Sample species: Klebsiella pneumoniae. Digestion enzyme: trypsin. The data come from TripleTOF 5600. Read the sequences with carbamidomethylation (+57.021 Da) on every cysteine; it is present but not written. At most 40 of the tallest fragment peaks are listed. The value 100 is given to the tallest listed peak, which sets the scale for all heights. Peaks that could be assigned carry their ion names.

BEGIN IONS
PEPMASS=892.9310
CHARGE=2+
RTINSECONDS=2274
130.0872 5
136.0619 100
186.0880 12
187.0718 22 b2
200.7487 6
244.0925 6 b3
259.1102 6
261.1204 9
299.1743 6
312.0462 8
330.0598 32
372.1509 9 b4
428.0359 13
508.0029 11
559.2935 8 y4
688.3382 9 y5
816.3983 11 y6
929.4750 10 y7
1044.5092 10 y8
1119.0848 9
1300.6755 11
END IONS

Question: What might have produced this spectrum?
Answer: GEGQIQQDLQEQQQR
Probability: 0.99

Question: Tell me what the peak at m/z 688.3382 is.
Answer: m/z 688.3382 corresponds to y5, i.e. the last 5 residues (EQQQR), charge 1+.

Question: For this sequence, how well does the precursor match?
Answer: Using the theoretical m/z of 892.9297, one obtains an error of +1.4 ppm.

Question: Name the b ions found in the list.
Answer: b2, b3 and b4.

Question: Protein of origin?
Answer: Four-carbon acid sugar kinase family protein (BL124_00033775, A0A422Z819), residues 301 to 315 (not unique: other genes encoding it, 10).